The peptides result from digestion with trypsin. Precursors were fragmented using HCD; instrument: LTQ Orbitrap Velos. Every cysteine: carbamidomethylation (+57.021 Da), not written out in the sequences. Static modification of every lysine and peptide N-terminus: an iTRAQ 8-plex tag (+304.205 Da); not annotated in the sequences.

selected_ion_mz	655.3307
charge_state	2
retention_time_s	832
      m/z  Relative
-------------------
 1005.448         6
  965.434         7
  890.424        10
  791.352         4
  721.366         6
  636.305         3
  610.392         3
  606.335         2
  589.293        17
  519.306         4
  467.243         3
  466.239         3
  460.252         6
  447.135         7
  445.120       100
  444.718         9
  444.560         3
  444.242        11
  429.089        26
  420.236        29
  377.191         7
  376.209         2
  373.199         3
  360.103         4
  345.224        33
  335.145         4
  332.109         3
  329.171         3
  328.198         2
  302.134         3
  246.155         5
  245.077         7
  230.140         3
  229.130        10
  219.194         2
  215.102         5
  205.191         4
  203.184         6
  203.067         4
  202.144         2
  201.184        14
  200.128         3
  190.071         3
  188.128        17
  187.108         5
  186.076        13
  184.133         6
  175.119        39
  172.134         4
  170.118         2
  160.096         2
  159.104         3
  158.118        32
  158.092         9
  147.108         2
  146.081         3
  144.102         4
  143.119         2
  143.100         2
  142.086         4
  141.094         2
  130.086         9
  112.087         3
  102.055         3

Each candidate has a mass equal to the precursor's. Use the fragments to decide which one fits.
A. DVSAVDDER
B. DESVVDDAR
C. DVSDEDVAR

C fits best. A count of matched b and y ions gives 6 for A, 5 for B and 12 for C.

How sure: 99%
Peak labels: y1 175.12, y2 246.16, y3 345.22, y4 460.25, y5 589.29, y7 791.35, y8 890.42, b1 420.24, b2 519.31, b3 606.34, b4 721.37, b6 965.43, y1-NH3 158.09, y2-NH3 229.13, y3-NH3 328.20, int VSD 302.13, int SDE 332.11, int DED 360.10, int SDED 447.14, imm(E) 102.06, imm(R-NH3) 112.09